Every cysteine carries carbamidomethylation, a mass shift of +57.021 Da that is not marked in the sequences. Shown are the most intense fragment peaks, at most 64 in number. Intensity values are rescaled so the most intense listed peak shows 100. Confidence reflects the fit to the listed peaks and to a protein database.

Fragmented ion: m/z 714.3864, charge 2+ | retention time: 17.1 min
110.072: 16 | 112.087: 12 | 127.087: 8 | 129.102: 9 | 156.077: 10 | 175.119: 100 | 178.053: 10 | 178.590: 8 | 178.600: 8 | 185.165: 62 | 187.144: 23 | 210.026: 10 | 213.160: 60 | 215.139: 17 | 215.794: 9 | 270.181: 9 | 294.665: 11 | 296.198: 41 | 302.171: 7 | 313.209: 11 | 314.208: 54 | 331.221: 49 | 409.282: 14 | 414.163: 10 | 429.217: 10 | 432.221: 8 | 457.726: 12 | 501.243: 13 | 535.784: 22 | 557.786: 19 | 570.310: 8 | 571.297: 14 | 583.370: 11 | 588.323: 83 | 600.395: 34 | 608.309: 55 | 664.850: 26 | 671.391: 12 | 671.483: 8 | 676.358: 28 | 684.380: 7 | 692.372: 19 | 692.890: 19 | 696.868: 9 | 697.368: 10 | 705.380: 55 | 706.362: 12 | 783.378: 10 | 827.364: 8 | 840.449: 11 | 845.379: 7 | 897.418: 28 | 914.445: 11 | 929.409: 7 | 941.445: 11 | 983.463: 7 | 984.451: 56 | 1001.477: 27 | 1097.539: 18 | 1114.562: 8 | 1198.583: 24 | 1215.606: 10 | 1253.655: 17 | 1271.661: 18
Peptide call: VLTISGGPDQERR, firm
Molecular formula: C59H102N20O21
Error: +3.8 ppm
Intensity explained: 71%
Bond coverage: 9 of 12
From protein: Uncharacterized protein (NITINOP_3018, A0A0S4KZG5)
Protein's organism: Candidatus Nitrospira
Precursor neutral mass: 1426.758 Da
Fragment assignments: 112.09 imm R-NH3 | 175.12 y1+ | 185.17 a2+ | 187.14 int LT-CO | 213.16 b2+ | 215.14 int LT | 296.20 b3-H2O+ | 302.17 int TIS | 313.21 y2-H2O+ | 314.21 b3+ | 331.22 y2+ | 409.28 b4-H2O+ | 429.22 y7++ | 457.73 y8++ | 501.24 y9++ | 557.79 y10++ | 570.31 y4-H2O+ | 571.30 y4-NH3+ | 588.32 y4+ | 608.31 y11++ | 664.85 y12++ | 705.38 parent-H2O++ | 783.38 y6-NH3+ | 840.45 b9+ | 897.42 y8-NH3+ | 914.45 y8+ | 983.46 y9-H2O+ | 984.45 y9-NH3+ | 1001.48 y9+ | 1114.56 y10+ | 1198.58 y11-NH3+ | 1215.61 y11+ | 1253.66 b12+

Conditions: Species of origin: Candidatus Nitrospira inopinata. The digestion used trypsin. Note that the data were acquired on Q Exactive HF with HCD fragmentation.